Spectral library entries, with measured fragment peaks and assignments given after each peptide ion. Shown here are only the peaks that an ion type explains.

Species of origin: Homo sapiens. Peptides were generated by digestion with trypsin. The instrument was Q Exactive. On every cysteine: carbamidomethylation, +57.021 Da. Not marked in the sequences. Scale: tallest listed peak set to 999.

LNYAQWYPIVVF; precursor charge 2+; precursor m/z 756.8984
159.091; 72 (imm W) | 166.086; 324 (y1) |
171.148; 243 (internal VV-28) | 183.149; 311 (internal PI-28) |
199.143; 151 (internal VV) | 211.144; 384 (internal PI) |
213.160; 29 (internal IV) | 228.134; 221 (b2) |
265.153; 604 (y2) | 278.111; 69 (internal NY) |
310.211; 515 (internal PIV) | 315.142; 50 (internal QW) |
350.148; 41 (internal WY) | 374.206; 83 (internal YPI) |
391.195; 130 (b3) | 409.279; 204 (internal PIVV) |
462.233; 54 (b4) | 473.273; 102 (internal YPIV) |
478.205; 80 (internal QWY) | 574.359; 120 (y5) |
590.293; 97 (b5) | 759.343; 186 (b6-17) |
776.370; 461 (b6) | 911.437; 33 (a7) |
922.408; 721 (b7-17) | 939.433; 999 (b7) |
1149.567; 209 (b9)
How sure: 0.99